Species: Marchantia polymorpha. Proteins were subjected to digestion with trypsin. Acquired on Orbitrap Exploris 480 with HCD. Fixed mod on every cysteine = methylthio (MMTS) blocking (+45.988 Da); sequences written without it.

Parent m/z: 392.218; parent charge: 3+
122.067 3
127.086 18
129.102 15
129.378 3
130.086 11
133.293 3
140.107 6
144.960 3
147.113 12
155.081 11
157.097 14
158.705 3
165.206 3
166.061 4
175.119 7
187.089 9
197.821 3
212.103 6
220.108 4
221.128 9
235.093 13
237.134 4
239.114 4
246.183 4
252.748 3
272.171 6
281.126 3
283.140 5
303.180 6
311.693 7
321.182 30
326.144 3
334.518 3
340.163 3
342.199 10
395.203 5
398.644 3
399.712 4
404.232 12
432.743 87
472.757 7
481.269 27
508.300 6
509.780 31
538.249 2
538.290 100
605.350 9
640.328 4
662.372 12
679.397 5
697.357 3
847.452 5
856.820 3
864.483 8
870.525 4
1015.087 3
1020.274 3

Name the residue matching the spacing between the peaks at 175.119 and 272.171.
Gap of 97.052 observed, consistent with residue mass 97.053 for proline (P).

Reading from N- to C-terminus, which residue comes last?
That is arginine (R).

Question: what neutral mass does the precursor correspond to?
Applying (m/z − 1.00728) × 3 yields 1173.632 Da.

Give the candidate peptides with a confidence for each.
* VGGPGGAGPPRPR | 0.99

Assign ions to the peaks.
internal-GP-CO: 127.09
a2+: 129.10
internal-GP: 155.08
b2+: 157.10
y1+: 175.12
internal-GGP: 212.10
y2+: 272.17
internal-PGGA: 283.14
y5-NH3++: 303.18
y5++: 311.69
y10+++: 321.18
internal-PGGAG: 340.16
y8++: 404.23
y9++: 432.74
y10-NH3++: 472.76
y10++: 481.27
y4-NH3+: 508.30
y11++: 509.78
y12++: 538.29
y5-NH3+: 605.35
y6-NH3+: 662.37
y6+: 679.40
y9-NH3+: 847.45
y9+: 864.48